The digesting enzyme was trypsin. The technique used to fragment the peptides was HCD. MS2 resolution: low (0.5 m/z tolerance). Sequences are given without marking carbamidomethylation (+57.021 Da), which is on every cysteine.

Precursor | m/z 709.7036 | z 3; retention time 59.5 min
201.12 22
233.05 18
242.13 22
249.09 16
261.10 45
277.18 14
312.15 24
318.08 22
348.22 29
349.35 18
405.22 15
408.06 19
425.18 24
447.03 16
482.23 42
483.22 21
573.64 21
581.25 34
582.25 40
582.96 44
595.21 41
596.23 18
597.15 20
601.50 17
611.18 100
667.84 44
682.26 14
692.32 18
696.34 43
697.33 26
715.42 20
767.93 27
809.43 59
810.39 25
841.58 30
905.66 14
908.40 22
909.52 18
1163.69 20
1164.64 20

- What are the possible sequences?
  GEMEFAEIGPGTVLTGLIHR
Confidence: near certain, 99%

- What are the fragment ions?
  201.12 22 none
233.05 18 none
242.13 22 none
249.09 16 none
261.10 45 none
277.18 14 none
312.15 24 y2
318.08 22 b3
348.22 29 none
349.35 18 none
405.22 15 y7²⁺
408.06 19 none
425.18 24 y3
447.03 16 b4
482.23 42 none
483.22 21 none
573.64 21 none
581.25 34 none
582.25 40 y11²⁺
582.96 44 none
595.21 41 y5
596.23 18 y5+i
597.15 20 none
601.50 17 none
611.18 100 y12²⁺
667.84 44 y13²⁺
682.26 14 none
692.32 18 none
696.34 43 y6
697.33 26 y6+i
715.42 20 none
767.93 27 y15²⁺
809.43 59 y7
810.39 25 y7+i
841.58 30 none
905.66 14 y17²⁺
908.40 22 y8 or b18²⁺
909.52 18 none
1163.69 20 y11
1164.64 20 none

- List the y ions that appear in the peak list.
  y2, y3, y5, y6, y7, y11, y12, y13, y15 and y17.

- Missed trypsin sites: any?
  Zero missed sites.